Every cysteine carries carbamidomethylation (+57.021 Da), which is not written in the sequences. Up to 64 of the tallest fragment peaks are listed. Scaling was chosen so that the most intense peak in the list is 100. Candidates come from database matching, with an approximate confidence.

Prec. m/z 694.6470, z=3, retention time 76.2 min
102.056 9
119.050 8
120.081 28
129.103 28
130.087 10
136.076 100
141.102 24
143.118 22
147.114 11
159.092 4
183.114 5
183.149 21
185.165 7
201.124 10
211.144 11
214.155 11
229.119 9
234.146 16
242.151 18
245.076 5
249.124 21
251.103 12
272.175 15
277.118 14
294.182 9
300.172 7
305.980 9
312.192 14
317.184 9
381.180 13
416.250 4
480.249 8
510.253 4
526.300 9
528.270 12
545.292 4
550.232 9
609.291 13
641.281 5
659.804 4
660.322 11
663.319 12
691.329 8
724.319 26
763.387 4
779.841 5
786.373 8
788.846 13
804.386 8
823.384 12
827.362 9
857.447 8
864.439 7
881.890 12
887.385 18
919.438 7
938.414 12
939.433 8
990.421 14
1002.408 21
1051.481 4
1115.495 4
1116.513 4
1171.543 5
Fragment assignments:
y1 +K: 147.11
y2 +S: 234.15
y3 +M(ox): 381.18
y4 +V: 480.25
y5 +E: 609.29
y6 +D: 724.32
y7 +Y: 887.39
y8 +D: 1002.41
y9 +L: 1115.50
b2 +FE: 277.12
b7: 804.39
y1-H2O: 129.10
y1-NH3: 130.09
y3-CH4SO: 317.18
y4-CH4SO: 416.25
y5-CH4SO: 545.29
y6-CH4SO: 660.32
y7-CH4SO: 823.38
y8-CH4SO: 938.41
b7-H2O: 786.37
a2: 249.12
PI-CO internal: 183.15
LD-CO internal: 201.12
PI internal: 211.14
LD internal: 229.12
DE internal: 245.08
PIT-H2O internal: 294.18
PIT internal: 312.19
PITSE internal: 528.27
PITSEY internal: 691.33
imm. E: 102.06
imm. F: 120.08
imm. Y: 136.08
Putative peptide: FEPITSEYLDYDEVM(ox)SK
Posterior probability: 99%
Modifications: oxidation on M15
Chemical formula: C93H136N18O34S
Calculated monoisotopic mass: 2080.9187 Da
Bond coverage: 11 of 16
Protein match: Formate acetyltransferase (plfB, Q189V5)
Location: 450-466
Taxon: Clostridioides difficile
Observed mass: 2080.919 Da

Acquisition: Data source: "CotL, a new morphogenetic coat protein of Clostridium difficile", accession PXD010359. The sample was obtained from Clostridioides difficile 630. Experimental condition: strain: 630; material: spores; extract: total spore proteins, urea 8 M. Digestion of the proteins employed trypsin. These are HCD spectra acquired on Q Exactive HF.